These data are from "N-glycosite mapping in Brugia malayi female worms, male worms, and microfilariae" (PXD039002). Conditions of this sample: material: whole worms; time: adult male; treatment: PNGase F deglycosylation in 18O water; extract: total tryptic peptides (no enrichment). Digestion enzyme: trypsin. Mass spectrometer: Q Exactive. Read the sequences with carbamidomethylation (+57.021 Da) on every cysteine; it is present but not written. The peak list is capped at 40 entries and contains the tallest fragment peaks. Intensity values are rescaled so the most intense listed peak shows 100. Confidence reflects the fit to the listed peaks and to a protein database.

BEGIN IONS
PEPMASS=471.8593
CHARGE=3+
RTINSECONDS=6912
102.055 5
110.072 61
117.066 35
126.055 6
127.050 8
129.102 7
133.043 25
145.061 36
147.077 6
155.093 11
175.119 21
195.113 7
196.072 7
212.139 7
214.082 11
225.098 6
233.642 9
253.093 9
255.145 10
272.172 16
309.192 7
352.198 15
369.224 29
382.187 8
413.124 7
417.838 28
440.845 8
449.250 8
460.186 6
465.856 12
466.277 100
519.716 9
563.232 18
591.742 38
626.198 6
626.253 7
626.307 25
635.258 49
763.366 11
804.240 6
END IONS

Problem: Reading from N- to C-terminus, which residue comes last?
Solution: R (arginine).

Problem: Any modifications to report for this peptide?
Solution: Modifications to report: none.

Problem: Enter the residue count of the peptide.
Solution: 13 amino acid residues.

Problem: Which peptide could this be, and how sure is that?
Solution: GSSGSCDHCPPPR
Reliability: 99%

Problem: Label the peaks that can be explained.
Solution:
y4: 466.28
immonium H: 110.07
y11 2+: 635.26
y10 2+: 591.74
b2: 145.06
a2: 117.07
y3: 369.22
immonium C(cam): 133.04
y5: 626.31
y1: 175.12
y9 2+: 563.23
y2: 272.17
y3-NH3: 352.20
parent-H2O 3+: 465.86
y6: 763.37
b3-H2O: 214.08
y2-NH3: 255.15
y8 2+: 519.72
DH internal: 253.09
y4 2+: 233.64
y6 2+: 382.19
y4-NH3: 449.25
b2-H2O: 127.05
y11-H2O 2+: 626.25
CDH internal: 413.12
PP internal: 195.11
DH-CO internal: 225.10

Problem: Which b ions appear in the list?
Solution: b2.

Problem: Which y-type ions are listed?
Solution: y1, y2, y3, y4, y5, y6, y8, y9, y10 and y11.

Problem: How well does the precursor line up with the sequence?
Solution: Theory gives m/z 471.8593; the error is then 0.0 ppm.